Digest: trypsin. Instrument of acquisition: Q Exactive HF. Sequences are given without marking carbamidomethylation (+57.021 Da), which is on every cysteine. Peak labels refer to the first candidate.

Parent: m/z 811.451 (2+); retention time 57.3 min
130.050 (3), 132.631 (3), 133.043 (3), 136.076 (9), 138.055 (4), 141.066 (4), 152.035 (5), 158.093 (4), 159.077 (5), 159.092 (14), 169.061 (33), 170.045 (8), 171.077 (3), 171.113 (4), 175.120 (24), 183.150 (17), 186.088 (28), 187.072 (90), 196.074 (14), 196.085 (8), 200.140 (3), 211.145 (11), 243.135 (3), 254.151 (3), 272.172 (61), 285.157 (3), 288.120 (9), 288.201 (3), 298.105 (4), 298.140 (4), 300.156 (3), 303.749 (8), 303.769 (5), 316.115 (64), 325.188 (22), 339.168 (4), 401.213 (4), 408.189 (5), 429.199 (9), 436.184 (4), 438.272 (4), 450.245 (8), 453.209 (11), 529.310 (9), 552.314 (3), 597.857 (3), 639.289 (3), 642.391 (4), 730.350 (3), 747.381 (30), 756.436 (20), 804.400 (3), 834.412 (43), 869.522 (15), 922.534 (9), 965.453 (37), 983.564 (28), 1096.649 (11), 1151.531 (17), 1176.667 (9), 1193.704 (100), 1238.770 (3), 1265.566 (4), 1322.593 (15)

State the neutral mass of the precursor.
M = (m/z − 1.00728) × 2 = 1620.887 Da.

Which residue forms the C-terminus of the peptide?
Arginine (R)

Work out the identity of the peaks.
{"175.120": "y1 +R", "272.172": "y2 +P", "401.213": "y3 +E", "529.310": "y4 +K", "642.391": "y5 +I", "756.436": "y6 +N", "869.522": "y7 +I", "983.564": "y8 +N", "1096.649": "y9 +L", "1193.704": "y10 +P", "130.050": "b1 +(ac)-S", "187.072": "b2 +G", "316.115": "b3 +E", "429.199": "b4 +L", "158.093": "y1-NH3", "1176.667": "y10-NH3", "169.061": "b2-H2O", "298.105": "b3-H2O", "159.077": "a2", "288.120": "a3", "183.150": "internal LP-CO", "211.145": "internal LP", "243.135": "internal EL", "300.156": "internal GEL", "325.188": "internal PLN", "438.272": "internal LPLN", "552.314": "internal PLNIN"}

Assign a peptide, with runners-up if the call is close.
(ac)-SGELPLNINIKEPR, firm
Further peaks fit a co-eluting peptide: GQLGNWMSPAEFQR, charge 2, m/z 810.89; its peaks: b2 186.088, y3 450.245, y6 747.381, y7 834.412, y8 965.453, y9 1151.531, y11 1322.593